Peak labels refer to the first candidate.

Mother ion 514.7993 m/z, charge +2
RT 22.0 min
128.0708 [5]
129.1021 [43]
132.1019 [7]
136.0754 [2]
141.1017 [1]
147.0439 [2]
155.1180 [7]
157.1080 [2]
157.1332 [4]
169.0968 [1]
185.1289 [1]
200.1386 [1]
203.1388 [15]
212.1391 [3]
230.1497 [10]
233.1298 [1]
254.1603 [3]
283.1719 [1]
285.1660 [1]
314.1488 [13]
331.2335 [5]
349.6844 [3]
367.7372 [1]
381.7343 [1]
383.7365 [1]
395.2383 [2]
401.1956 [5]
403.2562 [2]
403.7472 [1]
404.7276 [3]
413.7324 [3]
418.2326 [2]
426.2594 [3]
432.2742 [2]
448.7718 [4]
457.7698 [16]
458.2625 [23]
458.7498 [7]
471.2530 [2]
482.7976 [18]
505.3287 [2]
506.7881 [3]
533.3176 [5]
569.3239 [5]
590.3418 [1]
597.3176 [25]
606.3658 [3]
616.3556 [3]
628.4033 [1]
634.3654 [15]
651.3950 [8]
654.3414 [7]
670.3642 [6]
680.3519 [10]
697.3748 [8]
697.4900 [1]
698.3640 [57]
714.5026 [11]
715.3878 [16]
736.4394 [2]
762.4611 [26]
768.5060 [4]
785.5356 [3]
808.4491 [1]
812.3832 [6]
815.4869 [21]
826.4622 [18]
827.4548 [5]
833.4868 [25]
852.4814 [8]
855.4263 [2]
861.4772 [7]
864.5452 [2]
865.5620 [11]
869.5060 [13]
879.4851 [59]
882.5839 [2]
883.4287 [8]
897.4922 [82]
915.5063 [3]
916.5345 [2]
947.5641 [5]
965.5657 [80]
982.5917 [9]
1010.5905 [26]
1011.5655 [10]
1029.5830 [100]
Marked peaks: y1 132.1019; y2-H2O 185.1289; y2 203.1388; b2 254.1603; y3 331.2335; b6^2+ 349.6844; b3 401.1956; b7-H2O^2+ 404.7276; b7^2+ 413.7324; precursor-CH4SO^2+ 482.7976; b5-CH4SO 533.3176; a5 569.3239; b5 597.3176; y6 628.4033; b6-CH4SO 634.3654; a6 670.3642; b6-H2O 680.3519; b6 698.3640; b7-CH4SO 762.4611; b7-H2O 808.4491; b7 826.4622; a8 869.5060; b8-H2O 879.4851; b8 897.4922
Suggested sequence: RPM[+15.9949]PVTKAI
Certainty: high, 99%
Mods: oxidation on M3; Molecular formula: C45H81N13O12S; Monoisotopic mass: 1027.5848 Da; Explained intensity: 40%; Backbone bonds with an ion: 6 of 8; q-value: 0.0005; Source protein: Zinc finger protein 512B (ZNF512B, Q96KM6); Protein's organism: Homo sapiens; Precursor neutral mass: 1027.584 Da; Residues whose order the peaks leave open: R1-P2, P4-V5

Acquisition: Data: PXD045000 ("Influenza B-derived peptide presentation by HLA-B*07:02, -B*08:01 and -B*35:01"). Sample organism: Homo sapiens. Conditions of this sample: strain: C1R.B*07:02; material: B-lymphoblastoid cells; genotype: transfected with HLA-B*07:02; treatment: uninfected; extract: HLA class I peptides immunopurified with W6/32 antibody; fraction: pool 2. Digestion: none; peptides measured without protease treatment. The mass spectrometer was Q Exactive.